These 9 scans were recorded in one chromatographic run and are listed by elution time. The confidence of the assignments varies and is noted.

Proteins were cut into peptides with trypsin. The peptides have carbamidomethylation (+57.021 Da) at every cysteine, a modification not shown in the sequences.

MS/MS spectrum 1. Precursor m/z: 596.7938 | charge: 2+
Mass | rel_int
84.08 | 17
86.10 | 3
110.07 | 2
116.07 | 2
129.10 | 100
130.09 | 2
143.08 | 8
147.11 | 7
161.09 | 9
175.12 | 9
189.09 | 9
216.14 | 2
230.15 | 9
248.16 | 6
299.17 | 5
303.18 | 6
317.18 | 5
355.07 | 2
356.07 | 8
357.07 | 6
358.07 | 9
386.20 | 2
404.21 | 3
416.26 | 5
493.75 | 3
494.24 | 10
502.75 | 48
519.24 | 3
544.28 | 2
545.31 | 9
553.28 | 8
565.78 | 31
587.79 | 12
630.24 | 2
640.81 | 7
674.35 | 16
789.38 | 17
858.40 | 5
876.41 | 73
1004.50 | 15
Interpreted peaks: nothing assigned
Peptide call: no peptide assigned

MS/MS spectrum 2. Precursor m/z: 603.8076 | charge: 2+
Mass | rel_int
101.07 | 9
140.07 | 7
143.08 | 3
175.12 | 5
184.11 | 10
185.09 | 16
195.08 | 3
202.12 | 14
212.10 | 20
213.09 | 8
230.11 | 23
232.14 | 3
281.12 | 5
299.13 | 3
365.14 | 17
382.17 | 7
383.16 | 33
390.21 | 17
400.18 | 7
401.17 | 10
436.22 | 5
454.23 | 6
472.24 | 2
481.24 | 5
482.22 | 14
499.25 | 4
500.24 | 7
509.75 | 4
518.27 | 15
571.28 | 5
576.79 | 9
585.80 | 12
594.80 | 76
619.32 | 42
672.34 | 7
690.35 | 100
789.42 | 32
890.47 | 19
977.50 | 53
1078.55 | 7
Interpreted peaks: nothing assigned
Peptide call: unassigned

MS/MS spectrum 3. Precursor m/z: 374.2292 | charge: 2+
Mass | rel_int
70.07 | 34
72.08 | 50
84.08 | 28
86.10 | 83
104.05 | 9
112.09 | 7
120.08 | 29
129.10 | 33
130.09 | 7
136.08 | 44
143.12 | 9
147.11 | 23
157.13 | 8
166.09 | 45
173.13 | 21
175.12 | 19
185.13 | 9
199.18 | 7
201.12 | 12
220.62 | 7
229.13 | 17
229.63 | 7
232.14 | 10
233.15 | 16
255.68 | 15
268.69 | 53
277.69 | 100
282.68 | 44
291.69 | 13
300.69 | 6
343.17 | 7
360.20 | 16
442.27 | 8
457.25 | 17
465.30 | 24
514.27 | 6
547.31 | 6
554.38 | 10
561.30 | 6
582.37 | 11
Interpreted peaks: nothing assigned
Peptide call: unknown

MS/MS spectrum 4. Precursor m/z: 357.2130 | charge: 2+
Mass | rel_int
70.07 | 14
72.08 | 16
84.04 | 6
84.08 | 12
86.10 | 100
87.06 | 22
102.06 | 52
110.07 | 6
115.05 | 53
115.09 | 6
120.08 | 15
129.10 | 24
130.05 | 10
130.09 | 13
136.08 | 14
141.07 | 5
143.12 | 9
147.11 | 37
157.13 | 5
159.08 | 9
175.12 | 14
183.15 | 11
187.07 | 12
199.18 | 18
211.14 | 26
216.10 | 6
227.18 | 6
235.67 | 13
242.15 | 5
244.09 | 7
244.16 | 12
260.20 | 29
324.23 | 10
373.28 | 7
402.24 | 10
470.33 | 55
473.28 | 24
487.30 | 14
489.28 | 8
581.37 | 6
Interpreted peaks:
| m/z | ion |
|---|---|
| 147.11 | y1 +K |
| 260.20 | y2 +L |
| 373.28 | y3 +L |
| 470.33 | y4 +P |
| 235.67 | y4^2 |
| 115.05 | b2 +GG |
| 244.09 | b3 +E |
| 129.10 | y1-H2O |
| 130.09 | y1-NH3 |
| 581.37 | y5-H2O |
| 87.06 | a2 |
| 216.10 | a3 |
| 159.08 | GE-CO internal |
| 183.15 | PL-CO internal |
| 187.07 | GE internal |
| 199.18 | LL-CO internal |
| 211.14 | PL internal |
| 227.18 | LL internal |
| 324.23 | PLL internal |
| 70.07 | imm. P |
| 84.04 | imm. E-H2O |
| 84.08 | imm. K-NH3 |
| 86.10 | imm. L/I |
| 102.06 | imm. E |
Peptide call: GGEPLLK [0.80]

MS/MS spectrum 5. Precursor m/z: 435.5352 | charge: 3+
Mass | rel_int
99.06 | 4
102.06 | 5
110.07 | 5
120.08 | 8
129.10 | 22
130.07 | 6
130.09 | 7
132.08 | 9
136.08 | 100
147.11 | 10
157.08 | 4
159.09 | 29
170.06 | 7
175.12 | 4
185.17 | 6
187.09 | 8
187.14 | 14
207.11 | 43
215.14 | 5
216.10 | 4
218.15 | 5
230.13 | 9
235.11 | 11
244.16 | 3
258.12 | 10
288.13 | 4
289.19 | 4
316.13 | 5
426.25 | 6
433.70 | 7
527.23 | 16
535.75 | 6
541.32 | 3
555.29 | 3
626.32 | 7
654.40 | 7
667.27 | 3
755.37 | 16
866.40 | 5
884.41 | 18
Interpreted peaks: nothing assigned
Peptide call: unassigned

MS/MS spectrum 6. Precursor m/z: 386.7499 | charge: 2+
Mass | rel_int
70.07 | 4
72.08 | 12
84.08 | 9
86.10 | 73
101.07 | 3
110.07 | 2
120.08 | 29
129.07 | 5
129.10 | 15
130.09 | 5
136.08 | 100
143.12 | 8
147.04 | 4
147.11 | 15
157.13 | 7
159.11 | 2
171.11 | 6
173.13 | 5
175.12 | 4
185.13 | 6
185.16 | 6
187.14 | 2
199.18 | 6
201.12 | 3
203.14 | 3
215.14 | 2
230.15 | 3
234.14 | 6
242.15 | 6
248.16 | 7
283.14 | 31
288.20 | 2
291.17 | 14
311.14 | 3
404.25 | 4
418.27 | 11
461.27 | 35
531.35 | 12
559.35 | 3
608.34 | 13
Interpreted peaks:
| m/z | ion |
|---|---|
| 147.11 | y1 +K |
| 248.16 | y2 +T |
| 418.27 | y4 +GL |
| 531.35 | y5 +I |
| 129.07 | b2 +AG |
| 242.15 | b3 +I |
| 129.10 | y1-H2O |
| 130.09 | y1-NH3 |
| 230.15 | y2-H2O |
| 201.12 | y4-NH3^2 |
| 101.07 | a2 |
| 84.08 | imm. K-NH3 |
| 86.10 | imm. L/I |
Peptide call: AGIIGLTK [0.80]

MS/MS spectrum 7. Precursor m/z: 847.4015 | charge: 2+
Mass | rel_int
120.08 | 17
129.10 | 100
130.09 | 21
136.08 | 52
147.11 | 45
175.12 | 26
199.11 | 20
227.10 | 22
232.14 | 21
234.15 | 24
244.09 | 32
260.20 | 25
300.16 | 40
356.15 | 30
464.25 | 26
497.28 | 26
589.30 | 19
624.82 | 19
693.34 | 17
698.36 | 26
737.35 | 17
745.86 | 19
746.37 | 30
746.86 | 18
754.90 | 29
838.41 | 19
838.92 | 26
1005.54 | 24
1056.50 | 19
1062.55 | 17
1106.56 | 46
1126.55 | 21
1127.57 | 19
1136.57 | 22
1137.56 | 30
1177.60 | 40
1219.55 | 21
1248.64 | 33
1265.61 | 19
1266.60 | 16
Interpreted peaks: nothing assigned
Peptide call: unassigned

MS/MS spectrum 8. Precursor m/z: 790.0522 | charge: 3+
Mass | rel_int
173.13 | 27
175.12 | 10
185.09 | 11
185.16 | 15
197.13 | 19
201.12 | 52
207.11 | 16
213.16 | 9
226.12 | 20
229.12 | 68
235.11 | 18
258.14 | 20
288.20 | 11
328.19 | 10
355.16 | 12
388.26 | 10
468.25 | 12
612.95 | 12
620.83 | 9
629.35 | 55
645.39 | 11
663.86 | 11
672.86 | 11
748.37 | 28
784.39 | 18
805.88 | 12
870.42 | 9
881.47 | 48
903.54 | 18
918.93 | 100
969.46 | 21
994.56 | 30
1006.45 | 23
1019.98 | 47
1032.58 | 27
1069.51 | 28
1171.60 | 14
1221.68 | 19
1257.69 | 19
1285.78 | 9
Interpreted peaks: nothing assigned
Peptide call: no reliable match

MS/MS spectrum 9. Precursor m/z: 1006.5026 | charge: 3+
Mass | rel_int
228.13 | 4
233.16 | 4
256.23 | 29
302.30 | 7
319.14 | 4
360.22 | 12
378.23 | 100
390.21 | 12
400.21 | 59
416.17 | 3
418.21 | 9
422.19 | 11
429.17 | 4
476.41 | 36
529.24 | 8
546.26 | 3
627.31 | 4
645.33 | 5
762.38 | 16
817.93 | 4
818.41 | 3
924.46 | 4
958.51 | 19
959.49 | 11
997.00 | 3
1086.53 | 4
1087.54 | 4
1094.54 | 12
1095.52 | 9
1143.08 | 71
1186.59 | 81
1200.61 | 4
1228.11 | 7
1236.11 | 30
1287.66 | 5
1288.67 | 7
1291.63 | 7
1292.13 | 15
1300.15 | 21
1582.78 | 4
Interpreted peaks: nothing assigned
Peptide call: unassigned